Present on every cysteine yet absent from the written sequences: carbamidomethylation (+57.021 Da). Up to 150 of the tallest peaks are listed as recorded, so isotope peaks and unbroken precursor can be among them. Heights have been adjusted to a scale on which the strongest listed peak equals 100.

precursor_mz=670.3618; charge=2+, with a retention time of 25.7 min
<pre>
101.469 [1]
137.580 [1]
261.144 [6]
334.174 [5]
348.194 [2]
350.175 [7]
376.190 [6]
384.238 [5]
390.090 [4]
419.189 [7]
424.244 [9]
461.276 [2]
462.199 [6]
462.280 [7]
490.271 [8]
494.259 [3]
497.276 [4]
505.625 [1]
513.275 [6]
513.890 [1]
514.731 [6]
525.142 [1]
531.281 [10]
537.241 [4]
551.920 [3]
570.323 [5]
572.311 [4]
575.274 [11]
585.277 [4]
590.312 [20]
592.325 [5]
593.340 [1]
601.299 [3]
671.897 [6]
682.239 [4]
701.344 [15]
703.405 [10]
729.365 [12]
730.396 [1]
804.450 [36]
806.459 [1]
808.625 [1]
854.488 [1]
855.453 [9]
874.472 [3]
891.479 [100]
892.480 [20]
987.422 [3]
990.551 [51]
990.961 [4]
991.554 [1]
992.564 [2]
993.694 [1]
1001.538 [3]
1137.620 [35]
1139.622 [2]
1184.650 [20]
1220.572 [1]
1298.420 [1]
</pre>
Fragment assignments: internal TFV 348.194; b3 350.175; y5 461.276; y6-H2O 572.311; y6 590.312; y7 703.405; y8 804.450; y9-NH3 874.472; y9 891.479; y9 isotope 892.480; y10 990.551; y10 isotope 991.554; y11 1137.620
Top candidate: TTFVSTIEVGSAK (confident)
Calculated mass: 1338.7031 Da; Share of listed intensity explained: 57%; Bond coverage: 7 of 12; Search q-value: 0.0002; Precursor neutral mass: 1338.709 Da; Cleavage: one end was not made by the enzyme

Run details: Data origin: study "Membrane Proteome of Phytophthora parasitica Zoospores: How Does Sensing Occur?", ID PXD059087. Taxonomy: Phytophthora nicotianae. Sample conditions: material: zoospore flagella membrane fraction; time: zoospore stage; medium: V8 liquid medium, then 2% water agar for 7 days, zoospores released in water; extract: membrane-enriched (Mem-PER), SDS-PAGE gel band in-gel tryptic digest. Digestion protease: trypsin. MS instrument: timsTOF Pro.